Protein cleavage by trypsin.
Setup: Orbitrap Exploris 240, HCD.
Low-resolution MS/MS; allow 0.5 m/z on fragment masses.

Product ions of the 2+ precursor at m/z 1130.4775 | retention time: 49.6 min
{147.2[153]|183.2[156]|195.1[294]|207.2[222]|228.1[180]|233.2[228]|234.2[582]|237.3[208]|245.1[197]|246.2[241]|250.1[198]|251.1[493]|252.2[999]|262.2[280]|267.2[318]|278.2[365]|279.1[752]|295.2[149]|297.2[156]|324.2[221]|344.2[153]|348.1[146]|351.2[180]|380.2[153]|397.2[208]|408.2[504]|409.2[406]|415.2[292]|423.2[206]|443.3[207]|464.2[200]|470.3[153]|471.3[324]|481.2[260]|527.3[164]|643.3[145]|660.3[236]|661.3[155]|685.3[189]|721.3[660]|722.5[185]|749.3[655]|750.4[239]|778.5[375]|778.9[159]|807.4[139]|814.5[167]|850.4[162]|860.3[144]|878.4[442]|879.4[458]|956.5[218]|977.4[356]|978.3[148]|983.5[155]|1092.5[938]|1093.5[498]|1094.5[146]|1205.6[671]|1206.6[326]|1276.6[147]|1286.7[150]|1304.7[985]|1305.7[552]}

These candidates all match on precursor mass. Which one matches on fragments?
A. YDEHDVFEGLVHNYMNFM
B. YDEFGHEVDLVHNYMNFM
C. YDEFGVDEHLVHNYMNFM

The peptide is YDEFGHEVDLVHNYMNFM (B). A count of matched b and y ions gives 11 for A, 13 for B and 11 for C.

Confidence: confident, 99%
Peak assignments: {"y2 +FM": 297.2, "y7": 956.5, "b2 +YD": 279.1, "b3 +E": 408.2, "b6 +FGH": 749.3, "b7 +E": 878.4, "b8 +V": 977.4, "b9 +D": 1092.5, "b10 +L": 1205.6, "b11 +V": 1304.7, "b13++ +HN": 778.5, "b7-H2O": 860.3, "a2": 251.1, "a3": 380.2, "a4": 527.3, "a7": 850.4, "a11": 1276.6, "a6 or b12++": 721.3, "b6 13C": 750.4, "b8 13C": 978.3, "b9 13C": 1093.5, "b10 13C": 1206.6, "b11 13C": 1305.7}